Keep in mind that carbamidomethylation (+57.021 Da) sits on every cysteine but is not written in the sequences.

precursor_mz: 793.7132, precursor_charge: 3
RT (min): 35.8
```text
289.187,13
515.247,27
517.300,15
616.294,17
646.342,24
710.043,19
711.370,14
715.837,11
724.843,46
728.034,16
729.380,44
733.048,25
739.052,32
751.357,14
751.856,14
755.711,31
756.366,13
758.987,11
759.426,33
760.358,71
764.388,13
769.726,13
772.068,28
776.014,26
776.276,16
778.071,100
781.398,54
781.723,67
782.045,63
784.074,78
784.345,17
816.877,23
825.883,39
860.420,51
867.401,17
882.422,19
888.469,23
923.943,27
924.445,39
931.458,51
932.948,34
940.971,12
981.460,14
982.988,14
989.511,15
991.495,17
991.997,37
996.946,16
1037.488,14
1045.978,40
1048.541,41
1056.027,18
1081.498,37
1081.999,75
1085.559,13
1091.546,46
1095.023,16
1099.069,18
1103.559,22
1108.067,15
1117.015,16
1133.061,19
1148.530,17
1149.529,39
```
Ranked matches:
  ATDQVTLMASEEGGTEIEEVAAK, 99%
Modifications: none | Formula: C98H163N25O41S | Theoretical neutral mass: 2378.1159 Da | Backbone bonds with an ion: 12 of 22 | From protein: Succinate--CoA ligase [ADP-forming] subunit beta (sucC, P66871) | Species: Staphylococcus aureus | Order taken from the database: A1-V5, S10-E12, E19-V20, A21-K23
Peak identities:
ion	m/z
y3	289.187
y5	517.300
y6	646.342
y7	759.426
y8	888.469
y9	989.511
y11	1103.559
y14^2	724.843
y15^2	760.358
y16^2	825.883
y17^2	882.422
y18^2	932.948
b5	515.247
b6	616.294
b7	729.380
b8	860.420
b9	931.458
y11-H2O	1085.559
y14-H2O^2	715.837
y15-H2O^2	751.357
y16-H2O^2	816.877
y18-H2O^2	923.943
y21-H2O^2	1095.023
b7-H2O	711.370
y15-H2O^2 isotope	751.856
y18-H2O^2 isotope	924.445

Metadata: Sample organism: Staphylococcus aureus. Experimental condition: strain: USA300 JE2; material: cells; medium: tryptic soy agar with 100 mM MgCl2; time: 24 h growth; extract: streptavidin enrichment of probe-labelled proteins. Enzyme: trypsin. MS2 spectra: CID, acquired on LTQ Orbitrap.